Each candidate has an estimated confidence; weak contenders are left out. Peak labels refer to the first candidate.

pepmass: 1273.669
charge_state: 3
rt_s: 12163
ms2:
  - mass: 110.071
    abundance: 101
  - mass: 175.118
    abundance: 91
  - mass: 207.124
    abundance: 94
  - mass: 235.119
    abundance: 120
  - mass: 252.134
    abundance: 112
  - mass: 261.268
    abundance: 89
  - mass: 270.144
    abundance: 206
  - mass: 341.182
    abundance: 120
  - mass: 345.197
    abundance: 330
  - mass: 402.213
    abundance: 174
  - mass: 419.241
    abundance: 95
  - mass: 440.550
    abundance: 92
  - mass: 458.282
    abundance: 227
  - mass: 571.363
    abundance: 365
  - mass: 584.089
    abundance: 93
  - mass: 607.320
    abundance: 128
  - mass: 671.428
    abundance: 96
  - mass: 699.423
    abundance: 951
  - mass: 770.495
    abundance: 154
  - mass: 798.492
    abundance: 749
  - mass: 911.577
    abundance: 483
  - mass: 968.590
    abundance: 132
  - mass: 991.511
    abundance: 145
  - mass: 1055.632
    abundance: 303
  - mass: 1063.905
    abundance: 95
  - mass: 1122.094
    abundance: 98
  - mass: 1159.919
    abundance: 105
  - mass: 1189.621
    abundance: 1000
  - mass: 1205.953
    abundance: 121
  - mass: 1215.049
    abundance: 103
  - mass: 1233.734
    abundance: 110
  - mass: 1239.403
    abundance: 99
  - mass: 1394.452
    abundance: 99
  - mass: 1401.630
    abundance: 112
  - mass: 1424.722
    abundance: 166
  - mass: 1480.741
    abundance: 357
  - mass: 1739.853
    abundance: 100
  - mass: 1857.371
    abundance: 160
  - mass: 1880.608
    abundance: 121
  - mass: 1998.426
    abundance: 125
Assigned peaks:
1189.621,y11
699.423,b4
798.492,b5
911.577,b6
571.363,b3
1480.741,y14
345.197,b1
1055.632,b8
458.282,b2
270.144,internal PAT
402.213,y3-NH3
770.495,a5
991.511,y9
968.590,b7
607.320,y5
235.119,internal PH
341.182,internal PTAA
252.134,y4-NH3(2+)
110.071,imm(H)
671.428,a4
419.241,y3
207.124,internal PH-CO
175.118,y1
Candidates:
  (+229.16)-DLLQVIGSPATLEQIC(+57.02)EEIGPHPTAAIESTPFR	0.90
PTMs: a TMT 6/10/11-plex tag on the N-terminus and carbamidomethylation on C16; Molecular formula: C166[13C]4H273N42[15N]O54S; Share of listed intensity explained: 78%; Bond coverage: 14 of 32; Source protein: Glycine cleavage system P protein (MGAL_10B068987, A0A8B6EPE6); Location: 93-125; Protein's organism: Mytilus galloprovincialis; Order not fixed by the main ion series: P9-I19, G20-H22, P23-T24, A25-E28, S29-T30, P31-F32

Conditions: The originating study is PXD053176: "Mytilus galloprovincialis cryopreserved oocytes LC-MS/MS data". Taxonomy: Mytilus galloprovincialis. Protein digestion was performed with trypsin. For these measurements the instrument was LTQ Orbitrap Elite.